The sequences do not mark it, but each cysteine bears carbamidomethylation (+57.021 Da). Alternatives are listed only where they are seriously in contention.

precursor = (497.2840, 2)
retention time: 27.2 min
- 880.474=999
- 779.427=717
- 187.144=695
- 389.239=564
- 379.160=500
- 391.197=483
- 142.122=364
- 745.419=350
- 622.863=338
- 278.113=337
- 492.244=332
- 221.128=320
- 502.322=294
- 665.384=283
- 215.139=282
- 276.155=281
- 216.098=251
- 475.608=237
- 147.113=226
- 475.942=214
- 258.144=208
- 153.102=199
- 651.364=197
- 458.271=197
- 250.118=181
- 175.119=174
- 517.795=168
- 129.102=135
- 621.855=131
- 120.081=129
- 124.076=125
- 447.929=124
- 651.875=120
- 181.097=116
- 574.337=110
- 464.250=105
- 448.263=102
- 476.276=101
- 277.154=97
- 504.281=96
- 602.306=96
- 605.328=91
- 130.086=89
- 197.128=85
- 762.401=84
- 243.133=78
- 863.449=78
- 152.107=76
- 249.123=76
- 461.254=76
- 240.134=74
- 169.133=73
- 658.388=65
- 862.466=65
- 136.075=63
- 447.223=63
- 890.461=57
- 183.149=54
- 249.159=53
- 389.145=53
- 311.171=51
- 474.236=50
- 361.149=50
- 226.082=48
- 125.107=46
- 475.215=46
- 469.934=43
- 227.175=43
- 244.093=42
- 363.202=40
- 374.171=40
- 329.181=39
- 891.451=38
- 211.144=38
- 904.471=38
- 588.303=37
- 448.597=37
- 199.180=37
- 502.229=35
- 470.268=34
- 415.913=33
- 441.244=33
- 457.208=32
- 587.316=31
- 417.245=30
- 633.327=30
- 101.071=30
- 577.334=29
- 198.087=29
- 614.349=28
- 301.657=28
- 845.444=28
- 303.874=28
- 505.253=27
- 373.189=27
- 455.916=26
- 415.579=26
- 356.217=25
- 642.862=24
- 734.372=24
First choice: ITNYIIEK, 50%; else ITNYILEK, 50%
These differ only by I and L, which have the same mass.
Explained peaks (top candidate): y7 at 880.474, y6 at 779.427, a2 at 187.144, y3 at 389.239, TNY internal at 379.160, NYI internal at 391.197, NY internal at 278.113, b4 at 492.244, y4 at 502.322, y5 at 665.384, b2 at 215.139, y2 at 276.155, TN internal at 216.098, y1 at 147.113, y2-H2O at 258.144, NY-CO internal at 250.118, y1-H2O at 129.102, a4 at 464.250, YI internal at 277.154, NYII internal at 504.281, b5 at 605.328, y1-NH3 at 130.086, b2-H2O at 197.128, y6-NH3 at 762.401, IE internal at 243.133, y7-NH3 at 863.449, y7-H2O at 862.466, imm Y at 136.075, YI-CO internal at 249.159, b3-H2O at 311.171, b4-H2O at 474.236, TNY-H2O internal at 361.149, b4-NH3 at 475.215, II internal at 227.175, b3 at 329.181, b5-NH3 at 588.303, II-CO internal at 199.180, b5-H2O at 587.316, a5 at 577.334, TN-H2O internal at 198.087, IIE internal at 356.217

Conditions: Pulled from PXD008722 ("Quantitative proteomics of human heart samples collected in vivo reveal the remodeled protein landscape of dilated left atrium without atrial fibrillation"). The sample material stems from Homo sapiens. The sample: material: right atrium biopsy; clinical group: mitral valve regurgitation; fraction: 3. Protease for the digest: trypsin. Acquisition: HCD on Q Exactive.